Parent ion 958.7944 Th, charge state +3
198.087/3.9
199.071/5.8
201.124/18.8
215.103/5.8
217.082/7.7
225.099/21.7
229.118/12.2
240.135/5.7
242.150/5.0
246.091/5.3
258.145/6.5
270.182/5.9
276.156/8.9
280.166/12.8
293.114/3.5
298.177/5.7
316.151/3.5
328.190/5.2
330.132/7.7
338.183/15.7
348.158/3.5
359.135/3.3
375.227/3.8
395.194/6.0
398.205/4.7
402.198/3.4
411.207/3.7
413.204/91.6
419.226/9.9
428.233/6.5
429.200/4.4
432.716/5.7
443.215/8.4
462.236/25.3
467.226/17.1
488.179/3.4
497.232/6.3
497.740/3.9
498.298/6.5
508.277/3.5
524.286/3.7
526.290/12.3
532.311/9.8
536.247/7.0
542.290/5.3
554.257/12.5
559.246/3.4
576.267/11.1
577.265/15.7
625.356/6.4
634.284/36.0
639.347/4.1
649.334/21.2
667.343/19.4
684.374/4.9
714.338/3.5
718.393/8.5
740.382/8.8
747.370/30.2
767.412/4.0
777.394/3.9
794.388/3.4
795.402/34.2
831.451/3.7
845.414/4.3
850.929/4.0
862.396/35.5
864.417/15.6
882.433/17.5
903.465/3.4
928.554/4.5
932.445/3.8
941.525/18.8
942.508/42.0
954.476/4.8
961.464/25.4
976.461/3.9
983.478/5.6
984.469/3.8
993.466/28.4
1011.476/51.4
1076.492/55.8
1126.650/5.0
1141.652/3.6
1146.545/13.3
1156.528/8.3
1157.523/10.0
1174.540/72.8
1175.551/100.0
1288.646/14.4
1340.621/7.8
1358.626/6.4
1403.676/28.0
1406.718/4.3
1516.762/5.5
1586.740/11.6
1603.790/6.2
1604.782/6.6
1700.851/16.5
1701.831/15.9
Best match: SHLESLQSEYPSIDIVDVDIGDWEK
Conf.: secure, 99%
PTMs: none
Calculated mass: 2873.3607 Da
Precursor mass error: +0.2 ppm
Explained intensity: 81%
Cleavages seen: 22 of 24
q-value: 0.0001
Protein: Ketoreductase domain-containing protein (A0A8R1WJE0)
Protein's organism: Bombyx mori
Order taken from the database: S1-H2, E24-K25
Peaks accounted for:
276.156	y2
462.236	y3
577.265	y4
634.284	y5
747.370	y6
862.396	y7
961.464	y8
1076.492	y9
1175.551	y10
1288.646	y11
1403.676	y12
1516.762	y13
1603.790	y14
1700.851	y15
850.929	y15(2+)
225.099	b2
338.183	b3
467.226	b4
554.257	b5
667.343	b6
795.402	b7
398.205	b7(2+)
882.433	b8
1011.476	b9
1174.540	b10
1358.626	b12
1586.740	b14
258.145	y2-18
536.247	b5-18
649.334	b6-18
777.394	b7-18
864.417	b8-18
432.716	b8-18(2+)
993.466	b9-18
497.232	b9-18(2+)
1156.528	b10-18
1157.523	b10-17
1340.621	b12-18
639.347	a6
767.412	a7
983.478	a9
1146.545	a10
199.071	internal-ES-18
201.124	internal-SL
215.103	internal-VD
217.082	internal-ES
229.118	internal-ID
242.150	internal-LQ
280.166	internal-PSI-18
293.114	internal-EY
298.177	internal-PSI
316.151	internal-SID
328.190	internal-DIV
330.132	internal-DVD
348.158	internal-YPS
359.135	internal-GDW
413.204	internal-PSID
429.200	internal-VDVD
443.215	internal-DIVD
488.179	internal-GDWE
526.290	internal-PSIDI
625.356	internal-PSIDIV
1604.782	y14 iso1

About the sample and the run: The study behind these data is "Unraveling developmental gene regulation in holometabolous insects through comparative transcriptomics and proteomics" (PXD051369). The sample material stems from Bombyx mori. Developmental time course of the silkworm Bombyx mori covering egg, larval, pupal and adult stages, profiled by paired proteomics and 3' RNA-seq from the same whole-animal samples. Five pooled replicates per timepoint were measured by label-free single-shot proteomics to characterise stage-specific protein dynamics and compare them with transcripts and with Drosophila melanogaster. The sample: material: whole animal; time: egg, freshly laid (white); stage: egg. Protein cleavage by trypsin. MS instrument: Orbitrap Exploris 480 | fragmentation: HCD.